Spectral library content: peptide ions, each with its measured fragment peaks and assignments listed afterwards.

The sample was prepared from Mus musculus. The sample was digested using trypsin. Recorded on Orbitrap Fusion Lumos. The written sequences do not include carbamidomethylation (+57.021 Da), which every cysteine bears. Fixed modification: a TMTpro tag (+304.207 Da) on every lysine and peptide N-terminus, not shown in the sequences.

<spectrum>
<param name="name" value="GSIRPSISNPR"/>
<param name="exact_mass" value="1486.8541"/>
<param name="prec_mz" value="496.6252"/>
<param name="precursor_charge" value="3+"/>
<mass>110.071 112.087 115.086 120.080 136.075 140.082 156.076 158.092 175.119 206.092 212.139 230.170 232.176 235.118 255.145 262.139 272.171 299.139 305.214 321.155 321.209 323.225 359.730 377.193 388.287 392.246 440.282 449.267 451.319 468.277 484.218 491.314 522.356 538.351 564.403 608.851 615.345 626.383 654.377 664.368 673.361 686.382 748.343 770.414 816.401 817.404 818.409 819.409 831.418 832.419 833.424 834.427 835.429 836.432 863.424 866.557 909.488 953.589 991.553 1061.574 1062.654 1090.648 1314.712 1331.737</mass>
<intensity>480 65 78 85 343 49 93 147 472 61 48 196 41 59 200 59 88 75 239 157 74 72 41 85 89 126 57 102 662 155 81 249 55 99 121 54 159 110 209 74 71 162 78 391 58 64 69 159 119 193 229 349 414 999 133 165 63 380 415 93 129 125 99 649</intensity>
<annotation>"" "imm(R-NH3)" "" "" "" "" "" "y1-NH3" "y1" "" "" "" "" "" "y2-NH3" "" "y2" "" "tag ion" "" "" "" "b4++" "y7-NH3++" "" "" "" "b2" "" "" "" "" "" "" "" "b9++" "" "" "" "" "y6" "" "" "y7" "" "" "" "" "" "" "" "" "" "" "" "" "y8-NH3" "" "" "" "" "" "" ""</annotation>
</spectrum>
Est. probability: 99%

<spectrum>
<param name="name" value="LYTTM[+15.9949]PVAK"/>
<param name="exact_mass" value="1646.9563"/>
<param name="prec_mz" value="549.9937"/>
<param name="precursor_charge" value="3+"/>
<mass>110.071 120.081 136.075 139.086 167.081 169.133 175.119 181.097 185.092 197.128 230.170 232.177 305.214 323.225 330.144 359.742 360.224 361.213 369.229 376.251 383.226 388.287 390.303 417.295 418.298 450.316 451.319 456.744 489.335 508.340 521.354 522.356 528.660 538.351 553.366 560.372 581.361 621.425 638.382 654.413 664.398 682.409 717.475 718.477 721.419 739.430 747.435 755.461 761.446 764.445 765.445 783.456 802.477 848.482 866.492 876.492 879.503 912.480 930.490 942.554 1016.556 1034.621 1098.678 1425.835</mass>
<intensity>65 40 308 29 137 434 53 30 24 109 146 38 209 52 35 51 27 30 32 44 56 75 145 47 843 25 505 33 40 25 55 999 50 27 62 28 490 214 41 41 299 276 28 517 70 137 475 43 29 32 586 283 33 47 77 44 52 63 133 42 26 114 31 53</intensity>
<annotation>"" "" "imm(Y)" "" "" "int PV-CO" "" "" "" "int PV" "" "" "tag ion" "" "" "y4++" "" "" "" "" "" "" "a1" "" "b1" "" "y1" "" "" "" "" "y2" "precursor-CH4SO+++" "" "a2" "" "b2" "y3" "" "a3" "b3-H2O" "b3" "" "y4" "" "" "" "a4" "" "" "b4-H2O" "b4" "" "y5-NH3" "b5-CH4SO" "" "" "b5-H2O" "b5" "" "" "" "" ""</annotation>
</spectrum>
Est. probability: 99%